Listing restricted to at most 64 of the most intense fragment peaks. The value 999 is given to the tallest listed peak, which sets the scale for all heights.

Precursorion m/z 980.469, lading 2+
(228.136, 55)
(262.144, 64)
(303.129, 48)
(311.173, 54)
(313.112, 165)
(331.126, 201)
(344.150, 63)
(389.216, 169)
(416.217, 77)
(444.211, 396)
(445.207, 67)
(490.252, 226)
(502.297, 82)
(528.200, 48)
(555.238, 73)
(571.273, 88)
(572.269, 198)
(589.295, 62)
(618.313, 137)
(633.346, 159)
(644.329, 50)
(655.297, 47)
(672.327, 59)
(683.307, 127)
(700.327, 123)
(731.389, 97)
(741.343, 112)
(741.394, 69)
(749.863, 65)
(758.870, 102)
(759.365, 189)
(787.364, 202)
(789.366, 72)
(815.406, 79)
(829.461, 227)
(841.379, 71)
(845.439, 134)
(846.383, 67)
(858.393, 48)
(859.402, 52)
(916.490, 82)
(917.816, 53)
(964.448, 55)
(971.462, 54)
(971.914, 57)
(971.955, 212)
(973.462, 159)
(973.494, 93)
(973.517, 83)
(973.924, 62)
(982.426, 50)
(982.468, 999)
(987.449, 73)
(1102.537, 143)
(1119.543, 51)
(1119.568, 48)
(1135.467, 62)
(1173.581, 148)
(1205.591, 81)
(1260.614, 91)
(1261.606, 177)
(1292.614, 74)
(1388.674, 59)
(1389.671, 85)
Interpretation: DTNIQQSAEQNLQDLDK
Estimated probability: 0.99
Intensity explained: 52%
Bond coverage: 12 of 16
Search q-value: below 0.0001
Precursor neutral mass: 1958.923 Da
Interpreted peaks: 444.211 = b4 | 490.252 = y4 | 971.955 = p-NH3(2+) | 787.364 = b7 | 331.126 = b3 | 572.269 = b5 | 759.365 = a7 | 313.112 = b3-H2O | 1173.581 = y10 | 1102.537 = y9 | 618.313 = y5 | 845.439 = y7 | 683.307 = b6-NH3 | 700.327 = b6 | 758.870 = y13(2+) | 731.389 = y6 | 973.494 = y8 | 1260.614 = y11 | 1389.671 = y12+i | 815.406 = y14(2+) | 416.217 = a4 | 987.449 = b9 | 555.238 = b5-NH3 | 841.379 = b8-NH3 | 749.863 = y13-H2O(2+) | 262.144 = y2 | 1388.674 = y12 | 228.136 = internal NI | 971.462 = p-H2O(2+) | 859.402 = b8+i | 303.129 = a3 | 858.393 = b8

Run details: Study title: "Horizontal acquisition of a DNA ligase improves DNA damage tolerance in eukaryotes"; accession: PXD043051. The origin of the sample is Adineta vaga. Recorded for this sample: material: whole animal soluble protein extract. Protease: trypsin. Source instrument: timsTOF Pro.